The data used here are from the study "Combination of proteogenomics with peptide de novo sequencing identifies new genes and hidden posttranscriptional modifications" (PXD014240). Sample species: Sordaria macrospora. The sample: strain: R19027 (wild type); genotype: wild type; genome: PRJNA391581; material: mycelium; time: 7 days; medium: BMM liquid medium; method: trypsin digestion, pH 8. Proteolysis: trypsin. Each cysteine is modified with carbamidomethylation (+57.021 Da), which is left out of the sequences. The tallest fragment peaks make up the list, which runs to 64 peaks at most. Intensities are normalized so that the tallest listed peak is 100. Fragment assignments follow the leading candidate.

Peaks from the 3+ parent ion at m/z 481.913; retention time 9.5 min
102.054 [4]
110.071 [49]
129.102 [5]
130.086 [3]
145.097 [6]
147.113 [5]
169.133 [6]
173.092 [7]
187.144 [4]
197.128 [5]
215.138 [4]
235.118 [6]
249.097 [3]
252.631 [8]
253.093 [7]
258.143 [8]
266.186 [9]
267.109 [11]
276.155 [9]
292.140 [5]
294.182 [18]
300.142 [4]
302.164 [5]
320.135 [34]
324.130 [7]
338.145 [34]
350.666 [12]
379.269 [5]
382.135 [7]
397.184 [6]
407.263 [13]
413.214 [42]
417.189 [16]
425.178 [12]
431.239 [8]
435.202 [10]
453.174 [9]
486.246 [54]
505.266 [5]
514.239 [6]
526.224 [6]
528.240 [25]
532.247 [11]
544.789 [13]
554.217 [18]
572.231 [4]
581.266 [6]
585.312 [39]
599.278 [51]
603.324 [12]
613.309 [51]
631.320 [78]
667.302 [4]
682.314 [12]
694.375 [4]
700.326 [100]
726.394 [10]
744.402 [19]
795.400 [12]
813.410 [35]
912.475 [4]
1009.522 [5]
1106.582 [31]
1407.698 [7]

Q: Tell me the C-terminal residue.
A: Lysine (K)

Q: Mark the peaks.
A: 147.113 -> y1 +K, 276.155 -> y2 +E, 413.214 -> y3 +H, 528.240 -> y4 +D, 599.278 -> y5 +A, 300.142 -> y5^2+, 700.326 -> y6 +T, 350.666 -> y6^2+, 813.410 -> y7 +L, 912.475 -> y8 +V, 1009.522 -> y9 +P, 505.266 -> y9^2+, 1106.582 -> y10 +P, 338.145 -> b3 +EAH, 435.202 -> b4 +P, 532.247 -> b5 +P, 631.320 -> b6 +V, 744.402 -> b7 +L, 129.102 -> y1-18, 130.086 -> y1-17, 258.143 -> y2-18, 581.266 -> y5-18, 682.314 -> y6-18, 795.400 -> y7-18, 544.789 -> y10-18^2+, 320.135 -> b3-18, 417.189 -> b4-18, 514.239 -> b5-18, 613.309 -> b6-18, 726.394 -> b7-18, 102.054 -> a1, 173.092 -> a2, 603.324 -> a6, 169.133 -> int(PV-28), 187.144 -> int(LT-28), 197.128 -> int(PV), 215.138 -> int(LT), 235.118 -> int(HP), 249.097 -> int(HE-18), 253.093 -> int(DH), 267.109 -> int(HE), 294.182 -> int(PPV), 324.130 -> int(ADH), 382.135 -> int(DHE), 407.263 -> int(PPVL), 425.178 -> int(TADH), 431.239 -> int(HPPV), 453.174 -> int(ADHE), 110.071 -> imm. H

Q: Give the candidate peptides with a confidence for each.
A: EAHPPVLTADHEK (confident)